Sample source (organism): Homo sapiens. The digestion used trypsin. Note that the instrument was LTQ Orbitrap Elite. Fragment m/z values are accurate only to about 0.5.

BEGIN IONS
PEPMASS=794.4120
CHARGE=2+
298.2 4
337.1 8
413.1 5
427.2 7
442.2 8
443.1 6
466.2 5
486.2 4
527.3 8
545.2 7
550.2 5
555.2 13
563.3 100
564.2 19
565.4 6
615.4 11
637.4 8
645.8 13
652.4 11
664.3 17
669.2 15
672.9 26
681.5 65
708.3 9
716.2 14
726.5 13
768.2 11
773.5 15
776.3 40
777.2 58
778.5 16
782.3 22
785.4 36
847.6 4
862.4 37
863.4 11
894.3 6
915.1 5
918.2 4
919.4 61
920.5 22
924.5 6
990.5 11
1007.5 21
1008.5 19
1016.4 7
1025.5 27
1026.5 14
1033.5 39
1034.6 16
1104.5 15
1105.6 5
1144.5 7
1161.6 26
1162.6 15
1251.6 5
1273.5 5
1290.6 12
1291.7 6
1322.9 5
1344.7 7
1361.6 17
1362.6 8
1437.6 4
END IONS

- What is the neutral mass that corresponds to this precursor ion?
  Result 1586.809 Da; calc: (m/z − 1.00728) × 2.

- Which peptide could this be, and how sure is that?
  1. IIAEGANGPTTPEADK(+4) [almost certain]

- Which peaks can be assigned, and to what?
  b3+ (298.2), y3+ (337.1), b4+ (427.2), a6+ (527.3), y5-H2O+ (545.2), b6+ (555.2), y5+ (563.3), y5+ isotope (564.2), y13++ (645.8), b7-NH3+ (652.4), y6+ (664.3), b7+ (669.2), y14++ (681.5), b8-H2O+ (708.3), b8+ (726.5), p-H2O++ (785.4), y8+ (862.4), y8+ isotope (863.4), y9+ (919.4), y9+ isotope (920.5), b10+ (924.5), b11-H2O+ (1007.5), y10-NH3+ (1016.4), b11+ (1025.5), b11+ isotope (1026.5), y10+ (1033.5), y10+ isotope (1034.6), y11+ (1104.5), y12-NH3+ (1144.5), y12+ (1161.6), y12+ isotope (1162.6), b13+ (1251.6), y13-NH3+ (1273.5), y13+ (1290.6), y13+ isotope (1291.7), y14-NH3+ (1344.7), y14+ (1361.6), y14+ isotope (1362.6), b15+ (1437.6)

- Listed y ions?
  y3, y5, y6, y8, y9, y10, y11, y12, y13 and y14.

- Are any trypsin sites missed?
  No site was missed.

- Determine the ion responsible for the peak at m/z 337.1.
  m/z 337.1 is due to y3+, that is, the last 3 residues (ADK), charge 1+.